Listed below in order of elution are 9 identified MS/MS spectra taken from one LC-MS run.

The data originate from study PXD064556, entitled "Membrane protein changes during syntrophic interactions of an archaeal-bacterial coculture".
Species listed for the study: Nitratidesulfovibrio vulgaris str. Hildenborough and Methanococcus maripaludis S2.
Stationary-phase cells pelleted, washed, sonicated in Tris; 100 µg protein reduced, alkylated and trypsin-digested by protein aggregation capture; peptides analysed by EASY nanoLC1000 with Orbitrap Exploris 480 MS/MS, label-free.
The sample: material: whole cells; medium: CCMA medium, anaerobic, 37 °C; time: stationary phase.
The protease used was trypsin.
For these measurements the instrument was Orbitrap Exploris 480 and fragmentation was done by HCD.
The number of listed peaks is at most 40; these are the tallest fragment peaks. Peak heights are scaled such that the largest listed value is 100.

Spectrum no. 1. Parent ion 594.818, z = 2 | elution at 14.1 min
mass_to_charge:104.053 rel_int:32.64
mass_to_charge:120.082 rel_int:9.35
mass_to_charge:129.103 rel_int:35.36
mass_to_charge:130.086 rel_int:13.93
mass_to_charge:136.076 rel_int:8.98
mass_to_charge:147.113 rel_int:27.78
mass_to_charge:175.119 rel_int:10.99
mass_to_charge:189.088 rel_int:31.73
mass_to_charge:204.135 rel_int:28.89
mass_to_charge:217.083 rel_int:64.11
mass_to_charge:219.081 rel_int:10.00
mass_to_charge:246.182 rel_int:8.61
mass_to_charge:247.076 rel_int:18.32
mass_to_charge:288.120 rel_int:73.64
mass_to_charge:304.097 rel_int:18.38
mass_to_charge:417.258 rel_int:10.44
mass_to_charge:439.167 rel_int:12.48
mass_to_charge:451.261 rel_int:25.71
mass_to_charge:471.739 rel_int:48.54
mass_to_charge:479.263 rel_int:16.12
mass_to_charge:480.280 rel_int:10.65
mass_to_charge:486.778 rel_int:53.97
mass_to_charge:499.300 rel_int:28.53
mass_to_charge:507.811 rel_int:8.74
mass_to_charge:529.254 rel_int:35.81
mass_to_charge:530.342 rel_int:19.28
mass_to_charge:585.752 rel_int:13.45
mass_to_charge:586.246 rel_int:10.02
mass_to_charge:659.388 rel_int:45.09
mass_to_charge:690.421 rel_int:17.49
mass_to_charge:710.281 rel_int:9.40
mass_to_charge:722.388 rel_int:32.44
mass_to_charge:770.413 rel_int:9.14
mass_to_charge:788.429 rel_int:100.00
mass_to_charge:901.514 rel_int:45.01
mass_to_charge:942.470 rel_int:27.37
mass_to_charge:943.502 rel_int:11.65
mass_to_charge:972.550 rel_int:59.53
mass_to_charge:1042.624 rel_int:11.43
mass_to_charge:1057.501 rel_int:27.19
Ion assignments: y1 175.119; y3 417.258; y4 530.342; y5 659.388; y6 788.429; y7 901.514; y7(2+) 451.261; y8 972.550; y8(2+) 486.778; b2 217.083; b3 288.120; y6-H2O 770.413; a2 189.088
Call: SEALEELNKR
Conf.: 0.99
Likely co-fragmented peptide: MDGYKDFQGK (2+, m/z 594.77): y1 147.113; y2 204.135; b2 247.076; b3 304.097; y4 479.263; b6 710.281; y6 722.388; y8 942.470; y9 1057.501

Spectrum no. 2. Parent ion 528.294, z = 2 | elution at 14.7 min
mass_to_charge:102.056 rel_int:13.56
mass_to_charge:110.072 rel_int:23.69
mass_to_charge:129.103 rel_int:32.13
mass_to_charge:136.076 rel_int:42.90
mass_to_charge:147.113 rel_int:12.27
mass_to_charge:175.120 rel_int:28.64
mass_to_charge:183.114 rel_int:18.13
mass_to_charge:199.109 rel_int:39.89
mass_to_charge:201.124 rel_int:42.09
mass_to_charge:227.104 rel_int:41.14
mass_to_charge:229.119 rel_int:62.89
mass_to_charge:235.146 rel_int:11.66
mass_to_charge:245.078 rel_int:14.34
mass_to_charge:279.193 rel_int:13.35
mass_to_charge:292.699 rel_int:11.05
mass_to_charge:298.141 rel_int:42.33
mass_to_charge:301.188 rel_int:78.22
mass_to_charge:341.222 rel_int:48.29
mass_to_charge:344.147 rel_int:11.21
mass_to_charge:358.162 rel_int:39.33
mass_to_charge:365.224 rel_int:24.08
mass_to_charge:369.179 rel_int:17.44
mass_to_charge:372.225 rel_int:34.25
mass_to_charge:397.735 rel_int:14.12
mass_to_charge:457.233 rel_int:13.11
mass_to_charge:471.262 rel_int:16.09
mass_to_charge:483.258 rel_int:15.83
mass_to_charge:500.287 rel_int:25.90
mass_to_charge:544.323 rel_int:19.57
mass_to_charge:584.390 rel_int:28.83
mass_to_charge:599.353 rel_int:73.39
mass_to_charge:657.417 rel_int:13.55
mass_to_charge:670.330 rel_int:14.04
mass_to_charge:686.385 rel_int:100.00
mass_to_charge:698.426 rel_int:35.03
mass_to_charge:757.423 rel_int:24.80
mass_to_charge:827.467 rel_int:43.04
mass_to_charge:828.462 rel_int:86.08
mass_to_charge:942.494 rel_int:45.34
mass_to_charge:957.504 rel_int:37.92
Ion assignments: y1 147.113; y3 301.188; y4 372.225; y5 500.287; y6 599.353; y7 698.426; y8 827.467; y9 942.494; b2 229.119; b3 358.162; b4 457.233; y1-H2O 129.103; y5-NH3 483.258; a2 201.124; int DEV 344.147; imm E 102.056
Call: LDEVVQAPGK
Conf.: 0.99

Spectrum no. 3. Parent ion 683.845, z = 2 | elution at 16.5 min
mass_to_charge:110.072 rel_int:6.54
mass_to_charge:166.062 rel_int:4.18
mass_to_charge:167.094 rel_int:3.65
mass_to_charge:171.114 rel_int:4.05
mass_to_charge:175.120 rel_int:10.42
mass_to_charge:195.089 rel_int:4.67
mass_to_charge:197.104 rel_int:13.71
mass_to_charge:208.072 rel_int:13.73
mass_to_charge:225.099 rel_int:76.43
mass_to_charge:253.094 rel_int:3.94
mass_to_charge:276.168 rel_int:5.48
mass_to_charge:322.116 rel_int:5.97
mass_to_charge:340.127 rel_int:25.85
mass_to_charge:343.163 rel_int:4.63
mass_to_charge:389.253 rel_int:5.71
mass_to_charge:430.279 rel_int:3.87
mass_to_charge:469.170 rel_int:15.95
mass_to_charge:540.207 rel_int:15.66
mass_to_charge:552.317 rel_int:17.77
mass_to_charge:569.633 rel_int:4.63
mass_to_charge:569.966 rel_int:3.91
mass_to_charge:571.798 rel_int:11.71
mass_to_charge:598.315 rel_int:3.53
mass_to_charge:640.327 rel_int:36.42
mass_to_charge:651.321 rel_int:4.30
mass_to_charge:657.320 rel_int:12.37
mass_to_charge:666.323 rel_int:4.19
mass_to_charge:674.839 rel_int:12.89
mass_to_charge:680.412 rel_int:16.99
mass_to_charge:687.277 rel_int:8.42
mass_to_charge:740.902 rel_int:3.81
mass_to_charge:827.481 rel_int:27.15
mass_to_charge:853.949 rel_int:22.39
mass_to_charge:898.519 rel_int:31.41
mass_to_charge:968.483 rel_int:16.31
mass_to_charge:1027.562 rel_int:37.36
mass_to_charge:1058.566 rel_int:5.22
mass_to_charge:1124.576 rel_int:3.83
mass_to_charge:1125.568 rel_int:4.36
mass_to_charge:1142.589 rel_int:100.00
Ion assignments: y1 175.120; y2 276.168; y3 389.253; y4 552.317; y5 680.412; y6 827.481; y7 898.519; y8 1027.562; y9 1142.589; y9(2+) 571.798; y10(2+) 640.327; b2 225.099; b3 340.127; b4 469.170; b5 540.207; b6 687.277; y9-H2O 1124.576; y9-NH3 1125.568; b3-H2O 322.116; a2 197.104; parent-H2O(2+) 674.839; int HD 253.094; imm H 110.072
Call: SHDEAFKYITR
Conf.: 0.99

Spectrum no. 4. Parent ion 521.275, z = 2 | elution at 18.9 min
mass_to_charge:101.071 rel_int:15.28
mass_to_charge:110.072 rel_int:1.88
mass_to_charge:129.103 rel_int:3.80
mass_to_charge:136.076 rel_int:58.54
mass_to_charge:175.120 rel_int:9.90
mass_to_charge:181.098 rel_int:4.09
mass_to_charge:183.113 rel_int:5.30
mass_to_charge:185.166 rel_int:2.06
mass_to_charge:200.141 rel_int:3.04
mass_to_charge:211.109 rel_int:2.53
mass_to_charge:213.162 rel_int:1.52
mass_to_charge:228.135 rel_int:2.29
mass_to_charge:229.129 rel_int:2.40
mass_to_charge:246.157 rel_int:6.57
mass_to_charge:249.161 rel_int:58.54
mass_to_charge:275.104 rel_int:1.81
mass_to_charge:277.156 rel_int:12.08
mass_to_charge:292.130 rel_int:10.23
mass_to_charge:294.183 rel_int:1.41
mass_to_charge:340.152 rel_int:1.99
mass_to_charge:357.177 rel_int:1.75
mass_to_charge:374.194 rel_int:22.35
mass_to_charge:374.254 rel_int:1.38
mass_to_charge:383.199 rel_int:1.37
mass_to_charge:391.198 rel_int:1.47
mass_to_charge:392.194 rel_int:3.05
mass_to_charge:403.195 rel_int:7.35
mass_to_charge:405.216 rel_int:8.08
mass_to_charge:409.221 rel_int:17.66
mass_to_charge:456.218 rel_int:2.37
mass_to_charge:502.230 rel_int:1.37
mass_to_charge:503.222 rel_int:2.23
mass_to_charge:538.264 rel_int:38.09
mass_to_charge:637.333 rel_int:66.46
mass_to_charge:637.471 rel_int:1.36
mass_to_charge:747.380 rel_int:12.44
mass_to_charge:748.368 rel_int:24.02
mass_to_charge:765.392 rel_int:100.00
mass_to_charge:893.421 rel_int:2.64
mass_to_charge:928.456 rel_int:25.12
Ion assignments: y1 175.120; y2 246.157; y3 409.221; y4 538.264; y5 637.333; y6 765.392; y6(2+) 383.199; y7 928.456; b2 277.156; b3 405.216; y2-NH3 229.129; y3-NH3 392.194; y6-H2O 747.380; y6-NH3 748.368; y6-H2O(2+) 374.194; y7-NH3(2+) 456.218; a2 249.161; int QV-CO 200.141; int QV 228.135; int YQ 292.130; int QVE 357.177; int YQV 391.198; imm Q 101.071; imm Y 136.076
Call: LYQVEYAR
Conf.: 0.99

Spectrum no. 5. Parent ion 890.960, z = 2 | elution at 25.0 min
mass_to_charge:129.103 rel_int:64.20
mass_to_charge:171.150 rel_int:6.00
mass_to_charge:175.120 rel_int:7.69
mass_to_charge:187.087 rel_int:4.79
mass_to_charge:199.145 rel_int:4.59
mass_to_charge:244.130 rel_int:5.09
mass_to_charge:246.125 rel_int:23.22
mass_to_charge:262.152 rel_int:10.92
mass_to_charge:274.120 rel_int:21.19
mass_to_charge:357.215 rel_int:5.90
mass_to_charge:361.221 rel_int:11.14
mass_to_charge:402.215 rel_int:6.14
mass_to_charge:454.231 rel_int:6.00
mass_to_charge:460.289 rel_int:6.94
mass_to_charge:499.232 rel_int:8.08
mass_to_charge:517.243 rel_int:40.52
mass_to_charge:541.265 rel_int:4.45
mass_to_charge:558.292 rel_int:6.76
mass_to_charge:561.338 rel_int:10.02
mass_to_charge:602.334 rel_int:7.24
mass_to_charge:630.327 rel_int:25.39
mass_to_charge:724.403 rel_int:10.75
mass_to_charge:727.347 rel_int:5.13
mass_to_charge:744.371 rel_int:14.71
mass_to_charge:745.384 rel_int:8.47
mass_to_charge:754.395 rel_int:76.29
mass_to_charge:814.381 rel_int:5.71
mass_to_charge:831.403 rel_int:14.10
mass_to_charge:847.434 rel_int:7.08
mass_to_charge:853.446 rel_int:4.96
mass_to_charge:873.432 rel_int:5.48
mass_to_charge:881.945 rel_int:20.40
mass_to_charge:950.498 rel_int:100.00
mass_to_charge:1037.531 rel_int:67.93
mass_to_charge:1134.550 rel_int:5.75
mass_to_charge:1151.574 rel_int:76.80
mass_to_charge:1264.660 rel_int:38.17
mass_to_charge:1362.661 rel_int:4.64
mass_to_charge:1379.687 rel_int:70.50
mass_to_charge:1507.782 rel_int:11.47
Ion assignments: y1 175.120; y2 262.152; y3 361.221; y4 460.289; y5 561.338; y6 724.403; y7 853.446; y8 950.498; y9 1037.531; y10 1151.574; y11 1264.660; y12 1379.687; y13 1507.782; y13(2+) 754.395; y14(2+) 847.434; b2 274.120; b3 402.215; b4 517.243; b5 630.327; b6 744.371; b7 831.403; y10-NH3 1134.550; y12-NH3 1362.661; y13-H2O(2+) 745.384; b4-H2O 499.232; b6-NH3 727.347; b7-NH3 814.381; a2 246.125; a5 602.334; parent-H2O(2+) 881.945; int VV-CO 171.150; int VV 199.145; int KD 244.130; int KDL 357.215
Call: SWKDLNSPEYTVVSR
Conf.: 0.90

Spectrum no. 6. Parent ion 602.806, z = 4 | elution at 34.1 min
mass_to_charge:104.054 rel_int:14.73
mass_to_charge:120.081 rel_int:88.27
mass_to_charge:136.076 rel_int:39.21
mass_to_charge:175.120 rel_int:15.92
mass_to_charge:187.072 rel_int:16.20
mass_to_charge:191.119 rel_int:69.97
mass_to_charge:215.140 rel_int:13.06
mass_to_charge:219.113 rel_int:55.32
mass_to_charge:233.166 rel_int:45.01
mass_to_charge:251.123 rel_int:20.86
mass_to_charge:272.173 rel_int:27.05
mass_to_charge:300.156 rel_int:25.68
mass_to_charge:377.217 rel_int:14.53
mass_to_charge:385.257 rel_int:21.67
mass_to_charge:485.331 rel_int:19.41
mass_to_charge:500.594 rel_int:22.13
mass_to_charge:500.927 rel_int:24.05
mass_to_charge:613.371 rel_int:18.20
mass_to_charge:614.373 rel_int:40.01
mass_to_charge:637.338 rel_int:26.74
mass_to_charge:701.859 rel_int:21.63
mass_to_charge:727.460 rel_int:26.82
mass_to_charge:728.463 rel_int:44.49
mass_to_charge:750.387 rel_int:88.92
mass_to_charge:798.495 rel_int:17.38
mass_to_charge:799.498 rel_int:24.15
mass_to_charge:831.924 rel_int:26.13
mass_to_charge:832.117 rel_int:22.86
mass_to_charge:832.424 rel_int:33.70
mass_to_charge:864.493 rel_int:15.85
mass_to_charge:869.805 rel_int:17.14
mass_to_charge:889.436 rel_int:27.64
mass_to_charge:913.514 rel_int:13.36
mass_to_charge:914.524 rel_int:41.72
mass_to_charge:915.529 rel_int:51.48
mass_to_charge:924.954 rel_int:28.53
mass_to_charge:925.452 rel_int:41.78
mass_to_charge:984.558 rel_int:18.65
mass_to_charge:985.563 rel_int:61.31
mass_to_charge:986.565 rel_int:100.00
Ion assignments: y1 175.120; y3 377.217; y10(2+) 637.338; y11(2+) 701.859; y12(2+) 750.387; y12(3+) 500.594; y13(2+) 831.924; y14(2+) 889.436; y15(2+) 924.954; a2 233.166; int IDA 300.156; imm F 120.081; imm Y 136.076; y12(3+) 13C 500.927; y13(2+) 13C 832.424; y15(2+) 13C 925.452
Call: FIDALADYPELEFHRVDTTR
Conf.: 0.90

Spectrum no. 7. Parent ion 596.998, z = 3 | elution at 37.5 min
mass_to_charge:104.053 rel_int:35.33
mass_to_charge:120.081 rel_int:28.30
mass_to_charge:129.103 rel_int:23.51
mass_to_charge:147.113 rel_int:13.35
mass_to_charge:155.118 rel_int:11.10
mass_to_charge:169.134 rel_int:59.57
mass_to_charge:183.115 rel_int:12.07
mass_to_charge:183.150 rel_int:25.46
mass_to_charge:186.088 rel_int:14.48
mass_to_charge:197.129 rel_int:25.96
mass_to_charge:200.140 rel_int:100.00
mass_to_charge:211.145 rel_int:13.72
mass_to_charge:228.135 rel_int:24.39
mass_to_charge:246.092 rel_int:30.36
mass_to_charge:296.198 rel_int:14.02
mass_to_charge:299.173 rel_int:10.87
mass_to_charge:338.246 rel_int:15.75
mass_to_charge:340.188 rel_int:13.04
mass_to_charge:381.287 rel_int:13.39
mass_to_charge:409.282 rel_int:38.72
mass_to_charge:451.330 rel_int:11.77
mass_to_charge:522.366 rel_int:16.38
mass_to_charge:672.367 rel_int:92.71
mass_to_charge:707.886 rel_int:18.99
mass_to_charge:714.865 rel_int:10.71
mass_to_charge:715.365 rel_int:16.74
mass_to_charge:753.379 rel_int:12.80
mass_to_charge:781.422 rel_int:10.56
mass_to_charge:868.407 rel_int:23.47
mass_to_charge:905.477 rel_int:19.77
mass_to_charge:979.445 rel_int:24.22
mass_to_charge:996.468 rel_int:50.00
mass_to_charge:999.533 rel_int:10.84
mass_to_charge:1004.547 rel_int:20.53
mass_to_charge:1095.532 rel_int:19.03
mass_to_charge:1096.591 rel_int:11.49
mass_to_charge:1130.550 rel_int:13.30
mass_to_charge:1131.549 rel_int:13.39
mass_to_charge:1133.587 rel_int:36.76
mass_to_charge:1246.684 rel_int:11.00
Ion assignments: y1 147.113; y7 905.477; y8 1004.547; y9 1133.587; y10 1246.684; y11(2+) 672.367; y12(2+) 707.886; y13(2+) 781.422; b2 228.135; y1-H2O 129.103; a2 200.140; int PIE 340.188; imm F 120.081
Call: NIFAPIEVEDVWTKK
Conf.: 0.90

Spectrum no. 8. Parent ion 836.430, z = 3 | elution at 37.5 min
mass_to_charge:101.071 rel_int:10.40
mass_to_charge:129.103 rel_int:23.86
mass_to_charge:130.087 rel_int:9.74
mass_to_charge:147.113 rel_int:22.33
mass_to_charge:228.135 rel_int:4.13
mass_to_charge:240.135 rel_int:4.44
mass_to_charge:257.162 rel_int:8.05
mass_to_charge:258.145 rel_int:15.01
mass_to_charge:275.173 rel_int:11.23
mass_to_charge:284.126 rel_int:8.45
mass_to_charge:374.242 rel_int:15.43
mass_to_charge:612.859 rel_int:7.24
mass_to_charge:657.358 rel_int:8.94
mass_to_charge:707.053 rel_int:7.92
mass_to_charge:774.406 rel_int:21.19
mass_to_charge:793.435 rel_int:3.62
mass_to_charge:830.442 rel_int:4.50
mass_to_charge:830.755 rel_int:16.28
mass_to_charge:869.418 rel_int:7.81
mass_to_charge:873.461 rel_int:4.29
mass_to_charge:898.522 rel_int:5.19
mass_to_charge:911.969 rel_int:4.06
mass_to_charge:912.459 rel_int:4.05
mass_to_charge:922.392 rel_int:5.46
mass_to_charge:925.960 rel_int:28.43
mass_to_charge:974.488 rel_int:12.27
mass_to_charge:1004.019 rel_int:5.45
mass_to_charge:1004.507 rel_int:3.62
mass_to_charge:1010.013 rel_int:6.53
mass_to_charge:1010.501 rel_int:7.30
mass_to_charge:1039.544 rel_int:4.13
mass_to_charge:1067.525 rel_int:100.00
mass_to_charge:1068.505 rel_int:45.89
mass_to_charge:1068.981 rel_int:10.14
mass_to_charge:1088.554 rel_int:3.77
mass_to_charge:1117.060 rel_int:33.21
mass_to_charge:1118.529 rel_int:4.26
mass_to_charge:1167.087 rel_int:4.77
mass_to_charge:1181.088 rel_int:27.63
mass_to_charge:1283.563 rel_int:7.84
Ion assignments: y1 147.113; y2 275.173; y3 374.242; y6 657.358; y11(2+) 612.859; y14(2+) 793.435; y20(3+) 774.406; b8 922.392; b11 1283.563; b15(2+) 869.418; b16(2+) 925.960; b17(2+) 974.488; b18(2+) 1010.013; b19(2+) 1067.525; b20(2+) 1117.060; b21(2+) 1181.088; y1-H2O 129.103; y1-NH3 130.087; y2-H2O 257.162; y2-NH3 258.145; parent-NH3(3+) 830.755; int VQ 228.135; int PAD 284.126; imm Q 101.071
Call: ADSDYVRDFVDRVQALPADVQK
Conf.: 0.90

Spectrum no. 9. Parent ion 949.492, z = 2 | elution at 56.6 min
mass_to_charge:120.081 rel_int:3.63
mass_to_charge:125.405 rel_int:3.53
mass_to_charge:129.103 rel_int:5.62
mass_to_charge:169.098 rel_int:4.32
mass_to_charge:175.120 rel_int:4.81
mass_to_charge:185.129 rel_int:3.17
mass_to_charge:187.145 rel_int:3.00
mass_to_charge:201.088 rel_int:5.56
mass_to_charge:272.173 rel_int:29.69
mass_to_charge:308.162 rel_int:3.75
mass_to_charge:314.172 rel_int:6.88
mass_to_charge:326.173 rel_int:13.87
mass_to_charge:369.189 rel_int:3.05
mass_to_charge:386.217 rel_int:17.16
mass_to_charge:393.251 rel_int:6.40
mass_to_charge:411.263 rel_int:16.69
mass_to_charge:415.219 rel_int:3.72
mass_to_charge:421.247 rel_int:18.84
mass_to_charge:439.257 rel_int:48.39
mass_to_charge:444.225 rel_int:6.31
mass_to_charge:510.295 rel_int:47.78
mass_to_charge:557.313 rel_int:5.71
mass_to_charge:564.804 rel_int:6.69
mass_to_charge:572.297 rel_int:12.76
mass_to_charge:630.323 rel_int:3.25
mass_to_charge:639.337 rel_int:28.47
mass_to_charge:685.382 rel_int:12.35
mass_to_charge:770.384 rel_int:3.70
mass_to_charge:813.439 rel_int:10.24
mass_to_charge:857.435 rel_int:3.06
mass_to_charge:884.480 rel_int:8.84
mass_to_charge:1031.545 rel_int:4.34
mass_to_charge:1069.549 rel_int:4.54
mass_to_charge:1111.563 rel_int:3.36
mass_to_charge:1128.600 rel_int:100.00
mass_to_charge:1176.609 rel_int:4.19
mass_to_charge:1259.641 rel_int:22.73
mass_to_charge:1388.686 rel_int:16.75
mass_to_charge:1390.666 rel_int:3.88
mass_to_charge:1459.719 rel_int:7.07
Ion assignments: y1 175.120; y2 272.173; y3 386.217; y4 572.297; y5 685.382; y6 813.439; y7 884.480; y8 1031.545; y9 1128.600; y9(2+) 564.804; y10 1259.641; y10(2+) 630.323; y11 1388.686; y12 1459.719; b3 326.173; b4 439.257; b5 510.295; b6 639.337; b7 770.384; y3-NH3 369.189; b3-H2O 308.162; b4-H2O 421.247; a4 411.263; int LA 185.129; int AE 201.088; int LAE 314.172; int TLAE 415.219; int PFAQ 444.225; int PFAQL 557.313; imm F 120.081
Call: [Gln->pyro-Glu]-QITLAEMPFAQLWNPR
Conf.: 0.99